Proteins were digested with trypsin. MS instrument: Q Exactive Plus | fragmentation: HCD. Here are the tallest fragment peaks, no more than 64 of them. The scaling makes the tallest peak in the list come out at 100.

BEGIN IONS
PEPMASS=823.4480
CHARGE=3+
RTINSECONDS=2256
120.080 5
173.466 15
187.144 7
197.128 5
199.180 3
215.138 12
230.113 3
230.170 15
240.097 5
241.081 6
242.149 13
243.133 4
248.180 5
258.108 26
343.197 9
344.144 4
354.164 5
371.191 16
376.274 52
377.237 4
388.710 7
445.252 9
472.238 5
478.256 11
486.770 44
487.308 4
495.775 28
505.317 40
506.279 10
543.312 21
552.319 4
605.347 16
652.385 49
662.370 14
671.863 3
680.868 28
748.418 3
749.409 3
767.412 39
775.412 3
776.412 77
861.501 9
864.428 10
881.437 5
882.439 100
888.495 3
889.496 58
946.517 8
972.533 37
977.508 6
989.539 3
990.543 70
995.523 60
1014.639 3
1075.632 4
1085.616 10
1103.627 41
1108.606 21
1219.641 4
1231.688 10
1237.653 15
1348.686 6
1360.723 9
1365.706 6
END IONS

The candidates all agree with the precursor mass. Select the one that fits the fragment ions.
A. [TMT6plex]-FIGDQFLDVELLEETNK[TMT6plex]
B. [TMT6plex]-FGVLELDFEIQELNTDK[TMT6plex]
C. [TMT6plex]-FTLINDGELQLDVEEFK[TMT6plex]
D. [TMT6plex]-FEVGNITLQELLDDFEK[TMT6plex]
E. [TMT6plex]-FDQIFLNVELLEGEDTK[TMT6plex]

It's D: [TMT6plex]-FEVGNITLQELLDDFEK[TMT6plex]. A count of matched b and y ions gives 4 for A, 2 for B, 7 for C, 19 for D and 2 for E.

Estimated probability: 0.99
Peak identities: 120.080 = imm F, 187.144 = int. IT-CO, 197.128 = int. IT-H2O, 215.138 = int. IT, 230.113 = int. QE-CO, 230.170 = whole tag, 240.097 = int. QE-H2O, 242.149 = int. LQ, 243.133 = int. EL, 258.108 = int. QE, 343.197 = int. TLQ, 344.144 = int. LDD, 371.191 = int. LQE, 376.274 = y1, 377.237 = b1, 472.238 = int. TLQE, 487.308 = y2-H2O, 505.317 = y2, 506.279 = b2, 605.347 = b3, 652.385 = y3, 662.370 = b4, 748.418 = a5, 767.412 = y4, 776.412 = b5, 861.501 = a6, 864.428 = y5-H2O, 882.439 = y5, 889.496 = b6, 972.533 = b7-H2O, 977.508 = y6-H2O, 990.543 = b7, 995.523 = y6, 1075.632 = a8, 1085.616 = b8-H2O, 1103.627 = b8, 1108.606 = y7, 1219.641 = y8-H2O, 1231.688 = b9, 1237.653 = y8, 1348.686 = y9-NH3, 1360.723 = b10, 1365.706 = y9